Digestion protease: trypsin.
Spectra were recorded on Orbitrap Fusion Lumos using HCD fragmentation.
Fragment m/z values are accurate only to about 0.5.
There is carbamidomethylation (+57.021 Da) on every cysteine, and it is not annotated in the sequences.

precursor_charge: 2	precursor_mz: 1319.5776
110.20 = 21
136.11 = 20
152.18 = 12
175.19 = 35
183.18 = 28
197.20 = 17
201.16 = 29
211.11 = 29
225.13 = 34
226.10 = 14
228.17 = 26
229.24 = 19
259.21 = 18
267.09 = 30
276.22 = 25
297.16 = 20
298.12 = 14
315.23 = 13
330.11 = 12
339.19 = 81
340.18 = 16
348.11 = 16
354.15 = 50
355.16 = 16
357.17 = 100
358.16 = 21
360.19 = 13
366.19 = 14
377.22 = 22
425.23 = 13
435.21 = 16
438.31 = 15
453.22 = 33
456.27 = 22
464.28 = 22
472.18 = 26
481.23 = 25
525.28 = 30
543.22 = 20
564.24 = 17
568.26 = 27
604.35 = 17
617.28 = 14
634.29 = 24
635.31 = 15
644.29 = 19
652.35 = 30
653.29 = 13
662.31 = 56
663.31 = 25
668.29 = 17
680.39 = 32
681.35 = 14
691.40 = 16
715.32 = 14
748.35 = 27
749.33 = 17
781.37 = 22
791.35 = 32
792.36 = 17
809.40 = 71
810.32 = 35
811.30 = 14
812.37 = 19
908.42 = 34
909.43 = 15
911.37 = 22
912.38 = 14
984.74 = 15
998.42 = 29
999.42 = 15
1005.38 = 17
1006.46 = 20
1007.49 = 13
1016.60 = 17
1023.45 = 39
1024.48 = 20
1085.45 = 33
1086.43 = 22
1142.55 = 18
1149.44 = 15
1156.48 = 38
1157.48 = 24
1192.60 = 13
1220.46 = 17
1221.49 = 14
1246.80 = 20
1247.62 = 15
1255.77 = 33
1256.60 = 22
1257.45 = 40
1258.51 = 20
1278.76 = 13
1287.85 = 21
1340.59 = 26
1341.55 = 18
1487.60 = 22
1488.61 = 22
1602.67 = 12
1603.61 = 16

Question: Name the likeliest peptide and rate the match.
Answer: EVQVSHEVDFM(+15.99)TASSYGSGM(+15.99)STTR - 99%

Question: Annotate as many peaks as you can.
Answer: {"H immonium": 110.20, "Y immonium": 136.11, "y1": 175.19, "a2": 201.16, "b2-18": 211.11, "y2": 276.22, "b3-18": 339.19, "b3": 357.17, "b3 13C": 358.16, "y3-17": 360.19, "y3": 377.22, "b4-18": 438.31, "b4": 456.27, "y4": 464.28, "b5-18": 525.28, "b5": 543.22, "a6 or y13-18(2+)": 652.35, "b6-18": 662.31, "y6": 668.29, "b6": 680.39, "b6 13C": 681.35, "a7": 781.37, "b7-18": 791.35, "b7": 809.40, "b7 13C": 810.32, "y8": 812.37, "b8": 908.42, "b8 13C": 909.43, "b9-18": 1005.38, "b9-17": 1006.46, "b9-17 13C": 1007.49, "b9": 1023.45, "b9 13C": 1024.48, "a10": 1142.55, "y11": 1149.44, "y12": 1220.46, "y12 13C": 1221.49}

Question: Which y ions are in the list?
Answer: y1, y2, y3, y4, y6, y8, y11 and y12.

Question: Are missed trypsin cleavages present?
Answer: No site was missed.

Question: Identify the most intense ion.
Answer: It is b3 at m/z 357.17: the first 3 residues (EVQ), charge 1+.